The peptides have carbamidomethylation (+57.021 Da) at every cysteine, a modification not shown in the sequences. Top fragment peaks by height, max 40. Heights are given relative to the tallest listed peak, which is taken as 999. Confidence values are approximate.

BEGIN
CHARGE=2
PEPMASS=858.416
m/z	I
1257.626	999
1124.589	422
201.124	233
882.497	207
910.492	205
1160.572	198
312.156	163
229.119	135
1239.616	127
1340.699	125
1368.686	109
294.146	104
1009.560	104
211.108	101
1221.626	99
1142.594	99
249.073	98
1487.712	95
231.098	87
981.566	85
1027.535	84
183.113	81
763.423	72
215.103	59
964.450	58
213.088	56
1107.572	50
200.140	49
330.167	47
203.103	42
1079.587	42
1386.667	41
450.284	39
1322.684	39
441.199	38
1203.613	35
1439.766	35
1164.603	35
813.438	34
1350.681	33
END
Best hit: EVTEPPVRQAGGFVDD
Confidence: firm
Other possibilities: none in contention
Modifications: none; Chemical formula: C74H114N20O27; Intensity explained: 66%; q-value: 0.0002; Organism: Caenorhabditis elegans; Measured neutral mass: 1714.817 Da; Residues whose order the peaks leave open: E1-V2, P6-V7, R8-A10
Peak annotations: a2+ 201.12; int(TE-CO) 203.10; b2-H2O+ 211.11; int(TE-H2O) 213.09; int(VD) 215.10; b2+ 229.12; int(TE) 231.10; y2+ 249.07; b3-H2O+ 312.16; b3+ 330.17; b4-H2O+ 441.20; int(PPVR) 450.28; y9+ 964.45; a10+ 1079.59; b10+ 1107.57; y11+ 1160.57; b11+ 1164.60; b12-H2O+ 1203.61; b12+ 1221.63; y12-H2O+ 1239.62; y12+ 1257.63; a13+ 1340.70; b13-H2O+ 1350.68; b13+ 1368.69; y13+ 1386.67; y14+ 1487.71

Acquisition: The material is from Caenorhabditis elegans. Sample conditions: strain: syp-4::ha(ie29); gfp::cosa-1(meIs8); genotype: HA-tagged SYP-4, GFP-tagged COSA-1; material: meiotic nuclei from germline; time: young adult (48 hours after L1); medium: peptone-enriched nematode growth medium with E. coli OP50; treatment: bait: anti-HA antibody (SYP-4::HA); extract: anti-HA immunoprecipitation, in-gel digestion. Protein cleavage by chymotrypsin.